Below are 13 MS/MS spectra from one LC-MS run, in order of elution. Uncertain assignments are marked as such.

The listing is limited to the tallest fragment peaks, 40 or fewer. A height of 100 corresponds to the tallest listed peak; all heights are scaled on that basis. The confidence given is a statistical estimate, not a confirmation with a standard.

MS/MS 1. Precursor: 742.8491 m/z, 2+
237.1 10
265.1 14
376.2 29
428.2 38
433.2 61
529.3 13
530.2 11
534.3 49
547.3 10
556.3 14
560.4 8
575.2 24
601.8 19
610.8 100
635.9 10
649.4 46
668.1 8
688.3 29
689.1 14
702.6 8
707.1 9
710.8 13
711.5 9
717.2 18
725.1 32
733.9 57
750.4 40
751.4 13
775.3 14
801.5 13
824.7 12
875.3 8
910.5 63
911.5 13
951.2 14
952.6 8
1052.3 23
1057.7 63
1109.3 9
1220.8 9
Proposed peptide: TYYFC[Carbamidomethyl]TDTGK[TMT6plex]
Certainty: very strong
Also possible: nothing close
Calculated mass: 1483.6856 Da
Bonds covered: 8 of 9
Organism: Homo sapiens
Stretches of unproven order: T1-Y2
Marked peaks:
237.1 10 a2
265.1 14 b2
376.2 29 y1
428.2 38 b3
433.2 61 y2
529.3 13 y7^2
530.2 11 ?
534.3 49 y3
547.3 10 a4
556.3 14 ?
560.4 8 ?
575.2 24 b4
601.8 19 y8-H2O^2
610.8 100 y8^2
635.9 10 ?
649.4 46 y4
668.1 8 ?
688.3 29 ?
689.1 14 ?
702.6 8 ?
707.1 9 ?
710.8 13 ?
711.5 9 ?
717.2 18 b5-H2O
725.1 32 ?
733.9 57 p-H2O^2
750.4 40 y5
751.4 13 y5 isotope
775.3 14 ?
801.5 13 ?
824.7 12 ?
875.3 8 ?
910.5 63 y6
911.5 13 y6 isotope
951.2 14 b7
952.6 8 ?
1052.3 23 b8
1057.7 63 y7
1109.3 9 b9
1220.8 9 ?

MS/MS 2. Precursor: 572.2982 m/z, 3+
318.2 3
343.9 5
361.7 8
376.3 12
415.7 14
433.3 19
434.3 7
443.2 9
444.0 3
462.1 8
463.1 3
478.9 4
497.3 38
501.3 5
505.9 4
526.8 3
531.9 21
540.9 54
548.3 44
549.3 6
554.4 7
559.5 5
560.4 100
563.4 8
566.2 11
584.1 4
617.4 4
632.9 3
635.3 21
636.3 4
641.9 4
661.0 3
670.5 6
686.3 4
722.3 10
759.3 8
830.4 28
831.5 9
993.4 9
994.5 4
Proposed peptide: [TMT6plex]-VDSPMAYSSN[Deamidated]GK[TMT6plex]
Certainty: very strong
Also possible: nothing close
Calculated mass: 1713.8649 Da
Bonds covered: 7 of 11
Organism: Homo sapiens
Stretches of unproven order: V1-M5
Marked peaks:
318.2 3 y4^2
343.9 5 ?
361.7 8 y5^2
376.3 12 y1
415.7 14 b6^2
433.3 19 y2
434.3 7 y2 isotope
443.2 9 y6^2
444.0 3 ?
462.1 8 ?
463.1 3 ?
478.9 4 y7^2
497.3 38 b7^2
501.3 5 ?
505.9 4 ?
526.8 3 ?
531.9 21 b8-H2O^2
540.9 54 b8^2
548.3 44 y3
549.3 6 y3 isotope
554.4 7 ?
559.5 5 ?
560.4 100 ?
563.4 8 ?
566.2 11 p-H2O^3
584.1 4 ?
617.4 4 y4-H2O
632.9 3 ?
635.3 21 y4
636.3 4 ?
641.9 4 b10^2
661.0 3 ?
670.5 6 ?
686.3 4 ?
722.3 10 y5
759.3 8 b5
830.4 28 b6
831.5 9 b6 isotope
993.4 9 b7
994.5 4 b7 isotope

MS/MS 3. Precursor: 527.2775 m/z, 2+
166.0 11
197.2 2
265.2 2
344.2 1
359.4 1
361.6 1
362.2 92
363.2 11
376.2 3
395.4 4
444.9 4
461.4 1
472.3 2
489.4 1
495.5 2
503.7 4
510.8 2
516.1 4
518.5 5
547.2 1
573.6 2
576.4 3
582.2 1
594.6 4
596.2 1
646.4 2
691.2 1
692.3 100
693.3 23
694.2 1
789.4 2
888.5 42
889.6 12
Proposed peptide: [TMT6plex]-EIGYPVM[Oxidation]
Certainty: very strong
Also possible: nothing close
Calculated mass: 1052.5415 Da
Bonds covered: 3 of 6
Organism: Homo sapiens
Stretches of unproven order: E1-Y4
Marked peaks:
166.0 11 y1
197.2 2 ?
265.2 2 ?
344.2 1 ?
359.4 1 ?
361.6 1 ?
362.2 92 y3
363.2 11 y3 isotope
376.2 3 ?
395.4 4 ?
444.9 4 ?
461.4 1 ?
472.3 2 ?
489.4 1 ?
495.5 2 ?
503.7 4 ?
510.8 2 ?
516.1 4 ?
518.5 5 ?
547.2 1 ?
573.6 2 ?
576.4 3 ?
582.2 1 ?
594.6 4 ?
596.2 1 ?
646.4 2 ?
691.2 1 ?
692.3 100 b4
693.3 23 b4 isotope
694.2 1 ?
789.4 2 b5
888.5 42 b6
889.6 12 b6 isotope

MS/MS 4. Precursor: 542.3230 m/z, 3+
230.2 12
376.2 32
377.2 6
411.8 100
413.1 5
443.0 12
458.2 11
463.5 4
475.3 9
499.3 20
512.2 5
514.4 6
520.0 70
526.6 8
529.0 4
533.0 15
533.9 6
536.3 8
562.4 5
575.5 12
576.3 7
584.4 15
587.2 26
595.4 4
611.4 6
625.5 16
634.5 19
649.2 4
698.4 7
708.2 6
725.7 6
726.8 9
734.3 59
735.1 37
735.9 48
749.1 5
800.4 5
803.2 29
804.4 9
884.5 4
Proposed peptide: [TMT6plex]-VEESELLVVK[TMT6plex], carrying a sodium ion in place of a proton (+21.982 Da) at an undetermined site
Certainty: strong
Also possible: nothing close
Organism: Homo sapiens
Marked peaks:
230.2 12 ?
376.2 32 y1
377.2 6 y1 isotope
411.8 100 ?
413.1 5 b5^2
443.0 12 ?
458.2 11 b2
463.5 4 ?
475.3 9 y2
499.3 20 ?
512.2 5 ?
514.4 6 ?
520.0 70 y7^2
526.6 8 ?
529.0 4 ?
533.0 15 ?
533.9 6 ?
536.3 8 p-H2O^3
562.4 5 ?
575.5 12 y8-H2O^2 or b8^2
576.3 7 ?
584.4 15 y8^2
587.2 26 b3
595.4 4 ?
611.4 6 ?
625.5 16 b9^2
634.5 19 ?
649.2 4 ?
698.4 7 ?
708.2 6 ?
725.7 6 ?
726.8 9 ?
734.3 59 ?
735.1 37 ?
735.9 48 ?
749.1 5 ?
800.4 5 y5
803.2 29 ?
804.4 9 ?
884.5 4 ?

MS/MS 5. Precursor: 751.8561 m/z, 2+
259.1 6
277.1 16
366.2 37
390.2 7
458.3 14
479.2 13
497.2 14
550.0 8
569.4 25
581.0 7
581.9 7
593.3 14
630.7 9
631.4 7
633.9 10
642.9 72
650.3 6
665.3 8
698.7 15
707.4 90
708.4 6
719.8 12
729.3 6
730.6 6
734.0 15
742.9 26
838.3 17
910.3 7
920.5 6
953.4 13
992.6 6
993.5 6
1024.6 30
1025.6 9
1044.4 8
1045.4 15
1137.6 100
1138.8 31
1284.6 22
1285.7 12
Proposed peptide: [TMT6plex]-SYLNMDAIM[Oxidation]EA
Certainty: very strong
Also possible: nothing close
Calculated mass: 1501.6996 Da
Bonds covered: 7 of 10
Organism: Homo sapiens
Stretches of unproven order: S1-L3, E10-A11
Marked peaks:
259.1 6 ?
277.1 16 ?
366.2 37 y3
390.2 7 ?
458.3 14 ?
479.2 13 y4
497.2 14 ?
550.0 8 ?
569.4 25 ?
581.0 7 ?
581.9 7 ?
593.3 14 b3
630.7 9 ?
631.4 7 ?
633.9 10 ?
642.9 72 ?
650.3 6 ?
665.3 8 y6
698.7 15 ?
707.4 90 b4
708.4 6 b4 isotope
719.8 12 ?
729.3 6 ?
730.6 6 ?
734.0 15 ?
742.9 26 p-H2O^2
838.3 17 b5
910.3 7 y8
920.5 6 ?
953.4 13 b6
992.6 6 ?
993.5 6 ?
1024.6 30 b7
1025.6 9 b7 isotope
1044.4 8 ?
1045.4 15 ?
1137.6 100 b8
1138.8 31 b8 isotope
1284.6 22 b9
1285.7 12 b9 isotope

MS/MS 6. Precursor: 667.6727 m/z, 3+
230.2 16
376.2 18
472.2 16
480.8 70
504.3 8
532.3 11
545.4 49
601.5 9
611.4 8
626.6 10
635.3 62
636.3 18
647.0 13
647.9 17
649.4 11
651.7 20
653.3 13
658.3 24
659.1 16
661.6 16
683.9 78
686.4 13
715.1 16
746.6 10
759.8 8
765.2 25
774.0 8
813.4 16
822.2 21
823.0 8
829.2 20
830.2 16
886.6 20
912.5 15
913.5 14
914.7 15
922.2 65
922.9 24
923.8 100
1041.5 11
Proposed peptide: [TMT6plex]-LETLPEEMGDMQK[TMT6plex] and a sodium ion in place of a proton (+21.982 Da), position not fixed by the fragments
Certainty: strong
Also possible: nothing close
Organism: Homo sapiens
Marked peaks:
230.2 16 ?
376.2 18 y1
472.2 16 b2
480.8 70 y6^2
504.3 8 y2
532.3 11 ?
545.4 49 y7^2
601.5 9 ?
611.4 8 ?
626.6 10 ?
635.3 62 y3
636.3 18 y3 isotope
647.0 13 ?
647.9 17 ?
649.4 11 ?
651.7 20 ?
653.3 13 ?
658.3 24 y9^2 or a4
659.1 16 ?
661.6 16 p-H2O^3
683.9 78 b10^2
686.4 13 b4
715.1 16 y10^2
746.6 10 ?
759.8 8 ?
765.2 25 y11^2
774.0 8 ?
813.4 16 b12^2
822.2 21 ?
823.0 8 ?
829.2 20 y5
830.2 16 ?
886.6 20 ?
912.5 15 b6
913.5 14 ?
914.7 15 ?
922.2 65 ?
922.9 24 ?
923.8 100 ?
1041.5 11 b7

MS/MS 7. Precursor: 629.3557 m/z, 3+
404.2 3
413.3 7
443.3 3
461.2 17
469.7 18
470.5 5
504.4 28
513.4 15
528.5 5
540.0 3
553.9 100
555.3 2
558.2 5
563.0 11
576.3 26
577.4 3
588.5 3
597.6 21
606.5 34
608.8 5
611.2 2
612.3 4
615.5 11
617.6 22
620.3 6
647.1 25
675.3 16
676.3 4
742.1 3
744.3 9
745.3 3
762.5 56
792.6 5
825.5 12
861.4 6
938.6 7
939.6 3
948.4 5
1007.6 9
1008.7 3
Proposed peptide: [TMT6plex]-NLASPLLSVSVDGTQR
Certainty: very strong
Also possible: nothing close
Calculated mass: 1885.0472 Da
Bonds covered: 10 of 15
Organism: Homo sapiens
Stretches of unproven order: N1-S4, P5-L6, Q15-R16
Marked peaks:
404.2 3 y3
413.3 7 ?
443.3 3 ?
461.2 17 y4
469.7 18 ?
470.5 5 ?
504.4 28 b8-H2O^2
513.4 15 b8^2
528.5 5 ?
540.0 3 ?
553.9 100 b9-H2O^2
555.3 2 ?
558.2 5 y5-H2O
563.0 11 b9^2
576.3 26 y5
577.4 3 y5 isotope
588.5 3 ?
597.6 21 b10-H2O^2
606.5 34 b10^2
608.8 5 ?
611.2 2 ?
612.3 4 ?
615.5 11 b4
617.6 22 ?
620.3 6 ?
647.1 25 b11-H2O^2
675.3 16 y6
676.3 4 y6 isotope
742.1 3 b13^2
744.3 9 y7-H2O
745.3 3 ?
762.5 56 y7
792.6 5 b14^2
825.5 12 b6
861.4 6 y8
938.6 7 b7
939.6 3 b7 isotope
948.4 5 y9
1007.6 9 b8-H2O
1008.7 3 b8-H2O isotope

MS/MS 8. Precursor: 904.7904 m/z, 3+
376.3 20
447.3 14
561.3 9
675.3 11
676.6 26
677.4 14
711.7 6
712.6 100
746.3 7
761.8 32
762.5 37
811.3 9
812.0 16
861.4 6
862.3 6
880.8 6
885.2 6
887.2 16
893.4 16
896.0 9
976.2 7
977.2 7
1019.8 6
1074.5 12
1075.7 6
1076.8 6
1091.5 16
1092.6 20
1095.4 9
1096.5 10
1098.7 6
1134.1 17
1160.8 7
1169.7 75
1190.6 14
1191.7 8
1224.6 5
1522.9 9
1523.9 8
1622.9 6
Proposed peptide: [TMT6plex]-Q[Deamidated]FYDQALQQAVVDDDANNAK[TMT6plex]
Certainty: weak
Also possible: [TMT6plex]-QFYDQALQ[Deamidated]QAVVDDDANNAK[TMT6plex], very weak; [TMT6plex]-QFYDQ[Deamidated]ALQQAVVDDDANNAK[TMT6plex], very weak
Positional isomers that this scan does not fully resolve.
Organism: Homo sapiens
Marked peaks, assuming the first:
376.3 20 y1
447.3 14 y2
561.3 9 y3
675.3 11 y4
676.6 26 ?
677.4 14 ?
711.7 6 ?
712.6 100 b10^2
746.3 7 y5
761.8 32 b11^2
762.5 37 ?
811.3 9 b12^2
812.0 16 ?
861.4 6 y6
862.3 6 ?
880.8 6 ?
885.2 6 ?
887.2 16 ?
893.4 16 ?
896.0 9 ?
976.2 7 ?
977.2 7 ?
1019.8 6 b16^2
1074.5 12 y8-NH3
1075.7 6 ?
1076.8 6 ?
1091.5 16 y8
1092.6 20 ?
1095.4 9 y18-NH3^2 or y18-H2O^2
1096.5 10 b7
1098.7 6 ?
1134.1 17 ?
1160.8 7 ?
1169.7 75 ?
1190.6 14 y9
1191.7 8 y9 isotope
1224.6 5 b8
1522.9 9 b11
1523.9 8 b11 isotope
1622.9 6 ?

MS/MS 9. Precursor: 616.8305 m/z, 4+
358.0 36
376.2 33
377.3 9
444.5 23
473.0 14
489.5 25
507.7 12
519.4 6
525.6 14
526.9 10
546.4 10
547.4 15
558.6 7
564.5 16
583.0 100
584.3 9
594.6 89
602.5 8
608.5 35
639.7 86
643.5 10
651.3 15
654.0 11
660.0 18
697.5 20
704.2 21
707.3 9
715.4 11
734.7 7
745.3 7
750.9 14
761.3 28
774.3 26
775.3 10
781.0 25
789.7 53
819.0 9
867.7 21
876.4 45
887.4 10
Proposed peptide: [TMT6plex]-DMALNIGNEIDAQNPQIK[TMT6plex] with a sodium ion in place of a proton (+21.982 Da); the site is not settled
Certainty: strong
Also possible: nothing close
Organism: Homo sapiens
Marked peaks:
358.0 36 y4^2 or y1-H2O
376.2 33 y1
377.3 9 y1 isotope
444.5 23 ?
473.0 14 ?
489.5 25 y2
507.7 12 ?
519.4 6 a3
525.6 14 ?
526.9 10 ?
546.4 10 ?
547.4 15 b3
558.6 7 ?
564.5 16 ?
583.0 100 y8^2
584.3 9 ?
594.6 89 b9^2
602.5 8 ?
608.5 35 ?
639.7 86 y9^2
643.5 10 ?
651.3 15 b10^2
654.0 11 ?
660.0 18 ?
697.5 20 y4-NH3
704.2 21 y10^2
707.3 9 ?
715.4 11 ?
734.7 7 ?
745.3 7 ?
750.9 14 ?
761.3 28 y11^2
774.3 26 b5
775.3 10 b5 isotope
781.0 25 ?
789.7 53 y12^2
819.0 9 b13^2
867.7 21 ?
876.4 45 b14^2
887.4 10 b6

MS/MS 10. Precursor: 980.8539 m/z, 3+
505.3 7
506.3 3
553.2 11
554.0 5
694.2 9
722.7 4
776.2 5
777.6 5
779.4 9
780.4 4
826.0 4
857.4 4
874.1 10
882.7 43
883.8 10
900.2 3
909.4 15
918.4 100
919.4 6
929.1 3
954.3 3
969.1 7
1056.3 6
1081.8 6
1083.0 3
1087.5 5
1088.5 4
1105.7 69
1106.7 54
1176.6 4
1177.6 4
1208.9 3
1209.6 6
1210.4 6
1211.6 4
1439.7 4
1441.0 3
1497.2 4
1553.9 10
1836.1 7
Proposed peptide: [TMT6plex]-YLSSVSSQETQGGPLAPMTGTIEK[TMT6plex] selected as M+1
Certainty: strong
Also possible: nothing close
Calculated mass: 2938.5363 Da
Bonds covered: 8 of 23
Organism: Homo sapiens
Stretches of unproven order: Y1-V5, S6-Q11, P17-I22, E23-K24
Marked peaks:
505.3 7 y2
506.3 3 ?
553.2 11 y8^2
554.0 5 ?
694.2 9 y11^2
722.7 4 y12^2
776.2 5 ?
777.6 5 b13^2
779.4 9 b5
780.4 4 b5 isotope
826.0 4 b14^2
857.4 4 ?
874.1 10 ?
882.7 43 b15^2
883.8 10 ?
900.2 3 ?
909.4 15 b16-H2O^2 or b16-NH3^2
918.4 100 b16^2
919.4 6 ?
929.1 3 ?
954.3 3 ?
969.1 7 ?
1056.3 6 ?
1081.8 6 ?
1083.0 3 ?
1087.5 5 y8-H2O
1088.5 4 ?
1105.7 69 y8
1106.7 54 y8 isotope
1176.6 4 y9
1177.6 4 ?
1208.9 3 ?
1209.6 6 ?
1210.4 6 ?
1211.6 4 ?
1439.7 4 b11
1441.0 3 ?
1497.2 4 ?
1553.9 10 b13
1836.1 7 ?

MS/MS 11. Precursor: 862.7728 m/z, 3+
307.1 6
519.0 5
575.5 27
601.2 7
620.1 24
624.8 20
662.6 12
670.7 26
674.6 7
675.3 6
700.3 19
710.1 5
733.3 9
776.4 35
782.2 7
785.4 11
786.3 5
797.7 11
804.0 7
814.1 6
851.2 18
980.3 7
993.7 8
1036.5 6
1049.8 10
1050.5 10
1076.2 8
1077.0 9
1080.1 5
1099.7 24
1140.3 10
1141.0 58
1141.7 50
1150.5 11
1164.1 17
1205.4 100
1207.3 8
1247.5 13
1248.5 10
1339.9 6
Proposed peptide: [TMT6plex]-IIEEAPATIATPAVFEHMEQC[Carbamidomethyl]
Certainty: moderate
Also possible: nothing close
Marked peaks:
307.1 6 y2
519.0 5 ?
575.5 27 ?
601.2 7 ?
620.1 24 b10^2
624.8 20 y10^2
662.6 12 ?
670.7 26 b11^2
674.6 7 y11^2
675.3 6 ?
700.3 19 ?
710.1 5 ?
733.3 9 ?
776.4 35 ?
782.2 7 ?
785.4 11 b5
786.3 5 b5 isotope
797.7 11 ?
804.0 7 b14^2
814.1 6 ?
851.2 18 ?
980.3 7 y7
993.7 8 ?
1036.5 6 b8-H2O
1049.8 10 ?
1050.5 10 ?
1076.2 8 b18^2
1077.0 9 ?
1080.1 5 ?
1099.7 24 ?
1140.3 10 ?
1141.0 58 b19^2
1141.7 50 ?
1150.5 11 y9
1164.1 17 ?
1205.4 100 ?
1207.3 8 ?
1247.5 13 y10
1248.5 10 y10 isotope
1339.9 6 b11

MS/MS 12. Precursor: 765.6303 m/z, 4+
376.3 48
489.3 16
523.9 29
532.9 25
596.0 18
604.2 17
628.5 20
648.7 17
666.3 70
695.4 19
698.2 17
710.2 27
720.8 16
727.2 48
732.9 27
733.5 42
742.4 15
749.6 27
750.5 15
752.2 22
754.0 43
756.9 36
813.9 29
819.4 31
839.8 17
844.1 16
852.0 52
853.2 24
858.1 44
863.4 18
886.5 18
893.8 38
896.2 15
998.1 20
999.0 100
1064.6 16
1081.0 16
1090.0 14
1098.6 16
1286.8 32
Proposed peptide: [TMT6plex]-LDEYLNSPLPDEIDENSMEDIK[TMT6plex], carrying a sodium ion in place of a proton (+21.982 Da) at an undetermined site
Certainty: weak
Also possible: nothing close
Marked peaks:
376.3 48 y1
489.3 16 y2
523.9 29 ?
532.9 25 ?
596.0 18 ?
604.2 17 y3
628.5 20 ?
648.7 17 ?
666.3 70 y9^2
695.4 19 ?
698.2 17 ?
710.2 27 ?
720.8 16 ?
727.2 48 ?
732.9 27 ?
733.5 42 y4
742.4 15 ?
749.6 27 ?
750.5 15 ?
752.2 22 ?
754.0 43 ?
756.9 36 ?
813.9 29 ?
819.4 31 ?
839.8 17 ?
844.1 16 ?
852.0 52 ?
853.2 24 ?
858.1 44 ?
863.4 18 b5
886.5 18 ?
893.8 38 y13^2
896.2 15 ?
998.1 20 b15^2
999.0 100 ?
1064.6 16 b7
1081.0 16 ?
1090.0 14 ?
1098.6 16 b17^2
1286.8 32 ?

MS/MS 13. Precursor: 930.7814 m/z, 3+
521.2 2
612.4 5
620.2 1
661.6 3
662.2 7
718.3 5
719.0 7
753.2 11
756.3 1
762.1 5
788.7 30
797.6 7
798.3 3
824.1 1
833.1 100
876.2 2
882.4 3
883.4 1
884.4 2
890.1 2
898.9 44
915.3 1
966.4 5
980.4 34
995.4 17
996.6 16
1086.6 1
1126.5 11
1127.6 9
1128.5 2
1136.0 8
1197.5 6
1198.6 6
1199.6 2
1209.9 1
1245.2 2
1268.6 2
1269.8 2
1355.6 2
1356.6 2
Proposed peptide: [TMT6plex]-HGEEVTPEDVLSAAMYPDVFAHF
Certainty: very strong
Also possible: nothing close
Calculated mass: 2789.3210 Da
Bonds covered: 9 of 22
Organism: Homo sapiens
Stretches of unproven order: H1-T6, P7-D9, V10-L11, P17-V19, F20-F23
Marked peaks:
521.2 2 ?
612.4 5 b9^2
620.2 1 ?
661.6 3 ?
662.2 7 ?
718.3 5 ?
719.0 7 ?
753.2 11 b12-H2O^2
756.3 1 ?
762.1 5 b12^2
788.7 30 b13-H2O^2
797.6 7 b13^2
798.3 3 ?
824.1 1 ?
833.1 100 b14^2
876.2 2 ?
882.4 3 b6
883.4 1 b6 isotope
884.4 2 ?
890.1 2 ?
898.9 44 b15^2
915.3 1 ?
966.4 5 ?
980.4 34 b16^2
995.4 17 y8
996.6 16 ?
1086.6 1 ?
1126.5 11 y9
1127.6 9 y9 isotope
1128.5 2 ?
1136.0 8 b19^2
1197.5 6 y10
1198.6 6 ?
1199.6 2 ?
1209.9 1 ?
1245.2 2 ?
1268.6 2 y11
1269.8 2 ?
1355.6 2 y12
1356.6 2 ?

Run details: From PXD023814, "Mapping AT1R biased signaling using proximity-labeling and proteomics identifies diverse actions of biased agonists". Organism(s): Homo sapiens. Conditions of this sample: material: cells (streptavidin-enriched proximity-labeled proteins); genotype: doxycycline-inducible AT1R-APEX overexpression; extract: biotin-streptavidin enrichment; method: TMT multiplexed labeling, Orbitrap. Cleaved with trypsin. Frag. method: CID. Expect fragment mass errors of up to 0.5 m/z.